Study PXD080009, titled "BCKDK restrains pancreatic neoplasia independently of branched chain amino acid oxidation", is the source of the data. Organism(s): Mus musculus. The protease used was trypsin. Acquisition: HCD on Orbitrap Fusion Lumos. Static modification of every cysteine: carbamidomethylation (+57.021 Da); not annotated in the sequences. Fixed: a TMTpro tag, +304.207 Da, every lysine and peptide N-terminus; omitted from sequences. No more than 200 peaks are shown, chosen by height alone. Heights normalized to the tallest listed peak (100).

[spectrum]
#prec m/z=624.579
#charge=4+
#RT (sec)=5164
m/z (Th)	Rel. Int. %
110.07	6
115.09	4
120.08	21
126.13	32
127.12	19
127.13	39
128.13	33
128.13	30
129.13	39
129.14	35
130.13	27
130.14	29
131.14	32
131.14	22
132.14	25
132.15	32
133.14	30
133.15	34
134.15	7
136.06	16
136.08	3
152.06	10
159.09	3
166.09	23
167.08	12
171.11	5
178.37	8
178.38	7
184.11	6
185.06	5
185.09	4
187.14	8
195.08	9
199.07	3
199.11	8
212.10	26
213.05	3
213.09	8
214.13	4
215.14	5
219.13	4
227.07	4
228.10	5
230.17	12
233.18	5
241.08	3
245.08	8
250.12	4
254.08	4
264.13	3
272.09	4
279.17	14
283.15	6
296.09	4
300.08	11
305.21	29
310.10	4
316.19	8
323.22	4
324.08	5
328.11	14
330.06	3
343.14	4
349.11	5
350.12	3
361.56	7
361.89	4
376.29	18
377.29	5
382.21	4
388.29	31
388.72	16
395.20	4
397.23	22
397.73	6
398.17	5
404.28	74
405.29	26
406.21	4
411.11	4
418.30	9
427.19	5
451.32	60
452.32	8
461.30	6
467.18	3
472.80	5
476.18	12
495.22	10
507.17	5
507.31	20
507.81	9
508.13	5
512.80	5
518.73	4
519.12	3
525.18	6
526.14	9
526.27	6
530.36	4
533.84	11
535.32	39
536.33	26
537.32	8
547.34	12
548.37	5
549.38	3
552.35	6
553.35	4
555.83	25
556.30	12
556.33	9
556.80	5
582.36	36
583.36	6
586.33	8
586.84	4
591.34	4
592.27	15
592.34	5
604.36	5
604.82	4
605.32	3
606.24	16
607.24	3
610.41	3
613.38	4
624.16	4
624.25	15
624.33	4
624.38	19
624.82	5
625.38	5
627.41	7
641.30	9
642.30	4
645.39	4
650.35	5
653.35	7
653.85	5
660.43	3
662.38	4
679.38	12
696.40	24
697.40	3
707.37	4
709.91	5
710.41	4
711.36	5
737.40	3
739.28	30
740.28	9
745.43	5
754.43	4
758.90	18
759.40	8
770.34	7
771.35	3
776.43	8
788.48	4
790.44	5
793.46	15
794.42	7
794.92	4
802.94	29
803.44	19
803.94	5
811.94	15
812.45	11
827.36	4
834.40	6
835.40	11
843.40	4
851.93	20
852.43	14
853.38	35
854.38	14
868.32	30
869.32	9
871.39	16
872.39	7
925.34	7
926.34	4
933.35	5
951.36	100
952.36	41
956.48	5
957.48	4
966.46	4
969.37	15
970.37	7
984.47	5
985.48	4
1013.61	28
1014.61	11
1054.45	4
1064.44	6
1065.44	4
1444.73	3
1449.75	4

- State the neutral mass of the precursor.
  Subtract 1.00728 from the m/z and multiply the result by 4: 2494.287 Da.

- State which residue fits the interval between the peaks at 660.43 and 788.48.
  They sit 128.05 apart, and that matches glutamine (Q) (residue mass 128.06).

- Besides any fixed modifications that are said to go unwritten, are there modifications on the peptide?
  Yes. Mods: phosphorylation on S6.

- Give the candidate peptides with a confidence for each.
    IELQRS(ph)PPPNADPNMK (prob. 0.99)

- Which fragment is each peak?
  451.32 y_1; 582.36 y_2; 696.40 y_3; 793.46 y_4; 397.23 y_4++; 418.30 b_1; 547.34 b_2; 660.43 b_3; 788.48 b_4; 472.80 b_5++; 556.30 b_6++; 604.82 b_7++; 653.35 b_8++; 758.90 b_10++; 794.42 b_11++; 851.93 b_12++; 679.38 y_3-NH3; 776.43 y_4-NH3; 388.72 y_4-NH3++; 966.46 y_14-NH3++; 1013.61 b_6-H3PO4; 507.31 b_6-H3PO4++; 555.83 b_7-H3PO4++; 604.36 b_8-H3PO4++; 709.91 b_10-H3PO4++; 745.43 b_11-H3PO4++; 802.94 b_12-H3PO4++; 343.14 internal PNM; 398.17 internal PNAD; 406.21 internal PPPN; 495.22 internal PPNAD; 592.27 internal PPPNAD; 305.21 cleaved tag; 126.13 tag reporter; 127.12 tag reporter; 127.13 tag reporter; 128.13 tag reporter; 128.13 tag reporter; 129.13 tag reporter; 129.14 tag reporter; 130.13 tag reporter; 130.14 tag reporter; 131.14 tag reporter; 131.14 tag reporter; 132.14 tag reporter; 132.15 tag reporter; 133.14 tag reporter; 133.15 tag reporter; 134.15 tag reporter; 397.73 y_4++ 13C; 452.32 y_1 13C; 507.81 b_6-H3PO4++ 13C; 556.33 b_7-H3PO4++ 13C; 556.80 b_6++ 13C; 583.36 y_2 13C; 605.32 b_7++ 13C; 653.85 b_8++ 13C; 697.40 y_3 13C; 710.41 b_10-H3PO4++ 13C; 759.40 b_10++ 13C; 794.92 b_11++ 13C; 803.44 b_12-H3PO4++ 13C; 803.94 b_12-H3PO4++ 13C2; 852.43 b_12++ 13C; 1014.61 b_6-H3PO4 13C

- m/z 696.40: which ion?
  The peak at m/z 696.40 belongs to y_3, i.e. the last 3 residues (NMK), charge 1+.

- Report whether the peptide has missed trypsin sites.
  The missed-cleavage count is 1, with no cut after R5.

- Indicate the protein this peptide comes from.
  Far upstream element-binding protein 1 (Fubp1, Q91WJ8), residues 406 to 421.

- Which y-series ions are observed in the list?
  y1, y2, y3 and y4.